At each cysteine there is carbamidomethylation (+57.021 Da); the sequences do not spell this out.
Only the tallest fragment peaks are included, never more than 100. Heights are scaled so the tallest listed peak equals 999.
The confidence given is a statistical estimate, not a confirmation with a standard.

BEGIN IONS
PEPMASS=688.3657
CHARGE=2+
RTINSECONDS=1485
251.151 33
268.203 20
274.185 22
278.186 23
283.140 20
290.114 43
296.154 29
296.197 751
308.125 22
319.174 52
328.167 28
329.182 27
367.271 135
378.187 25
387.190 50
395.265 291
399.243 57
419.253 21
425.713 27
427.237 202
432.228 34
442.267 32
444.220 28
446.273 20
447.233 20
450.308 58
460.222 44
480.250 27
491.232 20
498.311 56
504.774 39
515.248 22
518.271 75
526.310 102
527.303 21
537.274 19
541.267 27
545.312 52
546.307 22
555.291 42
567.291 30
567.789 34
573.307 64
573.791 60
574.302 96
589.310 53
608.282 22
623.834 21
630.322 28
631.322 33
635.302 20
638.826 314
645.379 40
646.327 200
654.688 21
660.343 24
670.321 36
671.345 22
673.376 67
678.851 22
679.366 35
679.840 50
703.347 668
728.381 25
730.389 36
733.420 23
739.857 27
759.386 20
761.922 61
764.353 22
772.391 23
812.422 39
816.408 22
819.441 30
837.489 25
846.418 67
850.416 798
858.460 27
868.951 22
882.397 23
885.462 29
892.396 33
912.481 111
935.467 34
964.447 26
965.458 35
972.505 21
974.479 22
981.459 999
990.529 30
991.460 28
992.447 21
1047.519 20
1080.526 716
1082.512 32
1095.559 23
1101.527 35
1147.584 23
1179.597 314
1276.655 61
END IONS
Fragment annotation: 268.203 a3 | 278.186 b3-H2O | 296.197 b3 | 319.174 y3 | 367.271 a4 | 378.187 internal VMF | 395.265 b4 | 425.713 y9++ | 427.237 internal PVVM | 447.233 y4 | 491.232 y10++ | 498.311 a5 | 518.271 y5 | 526.310 b5 | 589.310 y6 | 630.322 y13-NH3++ | 638.826 y13++ | 645.379 a6 | 646.327 y7 | 673.376 b6 | 679.366 p-H2O++ | 679.840 p-NH3++ | 703.347 y8 | 730.389 b7 | 850.416 y9 | 858.460 b9 | 964.447 y10-NH3 | 981.459 y10 | 1080.526 y11 | 1179.597 y12 | 1276.655 y13
Candidate peptides: {"VPVVMFGGAAQGSR": "very likely, 90%"}
Theoretical neutral mass: 1374.7078 Da
Intensity explained: 73%
Bonds covered: 11 of 13
Residues whose order the peaks leave open: G12-R14

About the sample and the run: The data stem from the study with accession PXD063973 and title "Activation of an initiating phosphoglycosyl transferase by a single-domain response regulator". The sample is from Myxococcus xanthus DK 1622. Sample conditions: strain: DK1622 background; material: cells. The protein sample was treated with trypsin for digestion. Run on Orbitrap Exploris 480, fragmented with HCD.